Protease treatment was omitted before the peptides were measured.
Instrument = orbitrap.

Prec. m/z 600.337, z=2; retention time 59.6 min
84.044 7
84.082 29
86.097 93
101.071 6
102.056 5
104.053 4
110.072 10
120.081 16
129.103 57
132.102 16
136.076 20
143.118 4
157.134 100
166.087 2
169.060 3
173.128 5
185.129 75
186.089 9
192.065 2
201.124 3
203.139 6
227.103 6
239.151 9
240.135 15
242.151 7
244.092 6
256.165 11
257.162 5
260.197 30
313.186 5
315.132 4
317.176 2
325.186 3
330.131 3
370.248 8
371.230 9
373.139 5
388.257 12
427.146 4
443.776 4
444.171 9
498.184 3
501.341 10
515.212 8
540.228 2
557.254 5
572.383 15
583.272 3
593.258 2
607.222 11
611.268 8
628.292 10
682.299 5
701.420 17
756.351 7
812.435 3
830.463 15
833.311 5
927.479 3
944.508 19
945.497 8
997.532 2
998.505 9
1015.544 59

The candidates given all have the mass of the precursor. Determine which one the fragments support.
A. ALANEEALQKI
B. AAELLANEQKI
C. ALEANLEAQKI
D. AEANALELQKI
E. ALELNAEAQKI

(A)
Ion types: b and y; matched: 12 for A, 3 for B, 6 for C, 4 for D and 5 for E.

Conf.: 99%
Peak identities: a2 at 157.134, Imm-L/I at 86.097, b2 at 185.129, y9 at 1015.544, y2 at 260.197, Imm-K-NH3 at 84.082, y8 at 944.508, y6 at 701.420, y1 at 132.102, y5 at 572.383, y7 at 830.463, y3 at 388.257, b3 at 256.165, b6 at 628.292, y4 at 501.341, y3-NH3 at 371.230, internal AN at 186.089, internal ANEE at 444.171, b6-NH3 at 611.268, y3-H2O at 370.248, Imm-E-H2O at 84.044, internal LQ at 242.151, Imm-Q at 101.071, internal NE at 244.092, internal QK at 257.162, Imm-E at 102.056, internal ALQ at 313.186, internal NEE at 373.139, internal ANE at 315.132, y8-NH3 at 927.479, internal EEA at 330.131, y9-H2O at 997.532